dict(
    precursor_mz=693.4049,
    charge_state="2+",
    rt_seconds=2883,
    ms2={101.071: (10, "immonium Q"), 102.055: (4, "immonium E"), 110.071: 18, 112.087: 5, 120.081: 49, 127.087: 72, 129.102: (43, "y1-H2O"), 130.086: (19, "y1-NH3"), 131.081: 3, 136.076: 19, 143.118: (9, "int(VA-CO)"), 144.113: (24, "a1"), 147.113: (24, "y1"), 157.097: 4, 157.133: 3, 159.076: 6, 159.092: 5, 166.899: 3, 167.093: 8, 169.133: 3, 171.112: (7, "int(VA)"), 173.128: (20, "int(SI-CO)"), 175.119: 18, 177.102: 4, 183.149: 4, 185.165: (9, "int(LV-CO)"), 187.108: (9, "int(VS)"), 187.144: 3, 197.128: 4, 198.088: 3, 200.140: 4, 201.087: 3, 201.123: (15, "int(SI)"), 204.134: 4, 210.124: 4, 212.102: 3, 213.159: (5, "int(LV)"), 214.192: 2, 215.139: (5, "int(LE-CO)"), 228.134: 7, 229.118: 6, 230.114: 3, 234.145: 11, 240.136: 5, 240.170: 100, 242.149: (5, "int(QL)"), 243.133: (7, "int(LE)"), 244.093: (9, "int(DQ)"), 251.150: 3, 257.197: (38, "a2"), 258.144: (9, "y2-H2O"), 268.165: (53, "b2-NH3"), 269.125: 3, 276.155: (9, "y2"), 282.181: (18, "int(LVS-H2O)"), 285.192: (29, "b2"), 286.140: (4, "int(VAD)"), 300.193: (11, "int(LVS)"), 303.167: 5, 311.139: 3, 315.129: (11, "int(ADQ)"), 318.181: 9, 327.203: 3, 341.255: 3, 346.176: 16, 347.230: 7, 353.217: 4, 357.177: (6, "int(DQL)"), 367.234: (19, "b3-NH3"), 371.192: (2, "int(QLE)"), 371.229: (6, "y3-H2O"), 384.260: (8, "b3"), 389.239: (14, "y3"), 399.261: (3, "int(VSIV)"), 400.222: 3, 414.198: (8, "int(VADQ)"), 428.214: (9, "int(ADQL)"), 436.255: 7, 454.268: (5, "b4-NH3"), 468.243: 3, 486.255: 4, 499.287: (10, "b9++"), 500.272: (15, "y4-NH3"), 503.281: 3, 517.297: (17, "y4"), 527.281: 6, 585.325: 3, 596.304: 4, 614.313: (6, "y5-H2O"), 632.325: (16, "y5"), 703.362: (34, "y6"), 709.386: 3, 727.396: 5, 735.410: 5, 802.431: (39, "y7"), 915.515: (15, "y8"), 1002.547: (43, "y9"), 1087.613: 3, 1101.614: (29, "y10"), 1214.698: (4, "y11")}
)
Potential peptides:
* [+43.0058]-KLVSIVADQLEK, 0.98
Mods: carbamylation on the N-terminus
Elemental formula: C61H108N16O20
Calculated mass: 1384.7926 Da
Precursor error: +1.9 ppm
Cleavages seen: 11 of 11
Protein: UDP-N-acetylglucosamine--peptide N-acetylglucosaminyltransferase 110 kDa subunit (OGT, O15294)
Observed mass: 1384.795 Da
Order taken from the database: none

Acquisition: Organism(s): Homo sapiens. Sample conditions: clinical group: histologically normal; time: adult; material: CD4+ T cells; extract: SDS-PAGE gel protein fractionation; method: gel fractionation, LTQ Orbitrap Velos; fraction: 34. Digestion: trypsin. Peptides were fragmented with HCD.